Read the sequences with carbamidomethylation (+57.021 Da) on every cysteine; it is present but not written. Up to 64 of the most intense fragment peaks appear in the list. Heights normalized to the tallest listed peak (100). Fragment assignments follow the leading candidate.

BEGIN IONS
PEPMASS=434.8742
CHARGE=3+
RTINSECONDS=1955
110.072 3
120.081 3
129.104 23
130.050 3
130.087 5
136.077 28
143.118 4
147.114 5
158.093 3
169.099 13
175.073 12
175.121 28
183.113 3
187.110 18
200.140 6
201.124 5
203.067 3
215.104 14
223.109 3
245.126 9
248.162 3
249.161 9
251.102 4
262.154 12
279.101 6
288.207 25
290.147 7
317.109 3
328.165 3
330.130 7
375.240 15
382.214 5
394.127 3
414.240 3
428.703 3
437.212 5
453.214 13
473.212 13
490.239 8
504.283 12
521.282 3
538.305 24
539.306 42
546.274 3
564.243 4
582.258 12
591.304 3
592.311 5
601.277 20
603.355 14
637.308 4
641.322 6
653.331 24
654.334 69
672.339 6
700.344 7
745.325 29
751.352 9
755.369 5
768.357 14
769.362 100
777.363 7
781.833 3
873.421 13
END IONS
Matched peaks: 136.077 -> imm Y | 158.093 -> y1-NH3 | 175.073 -> a2 | 175.121 -> y1 | 203.067 -> b2 | 290.147 -> y2 | 317.109 -> b3 | 428.703 -> y6-NH3^2 | 437.212 -> y6^2 | 453.214 -> y3 | 564.243 -> y4-H2O | 582.258 -> y4 | 745.325 -> y5 | 873.421 -> y6
ID: DSNIKYEYDR
Estimated confidence: 0.99
Modified residues: none
Calculated monoisotopic mass: 1301.5888 Da
Bonds covered: 8 of 9
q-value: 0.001
Residues the ladder does not order: D1-S2
Probably co-isolated: VDDYISR (2+), giving 215.104 -> b2 | 262.154 -> y2 | 330.130 -> b3 | 375.240 -> y3 | 538.305 -> y4 | 653.331 -> y5 | 768.357 -> y6

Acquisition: The protein sample was treated with trypsin for digestion. Fragmentation was carried out by HCD, with Orbitrap Fusion Lumos as the instrument.